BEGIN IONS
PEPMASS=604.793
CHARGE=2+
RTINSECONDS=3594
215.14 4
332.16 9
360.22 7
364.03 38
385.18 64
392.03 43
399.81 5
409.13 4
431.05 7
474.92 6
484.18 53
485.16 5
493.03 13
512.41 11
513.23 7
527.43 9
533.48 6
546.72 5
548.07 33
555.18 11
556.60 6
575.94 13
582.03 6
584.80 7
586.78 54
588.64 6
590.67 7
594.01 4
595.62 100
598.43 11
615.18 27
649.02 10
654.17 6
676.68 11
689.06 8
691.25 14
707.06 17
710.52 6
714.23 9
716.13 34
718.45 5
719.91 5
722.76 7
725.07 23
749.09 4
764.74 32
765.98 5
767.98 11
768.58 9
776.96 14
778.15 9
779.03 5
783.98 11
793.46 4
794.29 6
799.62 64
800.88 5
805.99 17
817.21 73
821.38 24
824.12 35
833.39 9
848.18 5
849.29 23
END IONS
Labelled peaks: [(385.18, "y3+ +PLR"), (484.18, "y4+ +V"), (615.18, "y5+ +M"), (716.13, "y6+ +T"), (817.21, "y7+ +T"), (409.13, "y7++"), (392.03, "b2+ +C[Nethylmaleimide]Y"), (493.03, "b3+ +T"), (594.01, "b4+ +T"), (725.07, "b5+ +M"), (824.12, "b6+ +V"), (474.92, "b3-H2O+"), (707.06, "b5-H2O+"), (364.03, "a2+"), (595.62, "precursor-H2O++"), (485.16, "y4+ M+1")]
Likeliest peptide: C[Nethylmaleimide]YTTMVPLR
Estimated probability: 98%
Could also be: none
Modified residues: N-ethylmaleimide on C1 | Molecular formula: C53H85N13O15S2 | Calculated monoisotopic mass: 1207.5730 Da | Share of listed intensity explained: 49% | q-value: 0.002 | Protein match: Immunoglobulin J chain (Jchain, P01592) | Stretches of unproven order: C1-Y2, P7-R9

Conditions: The protease used was trypsin. Spectra from Orbitrap Fusion Lumos, fragmentation method CID. Fragment tolerance: 0.5 m/z.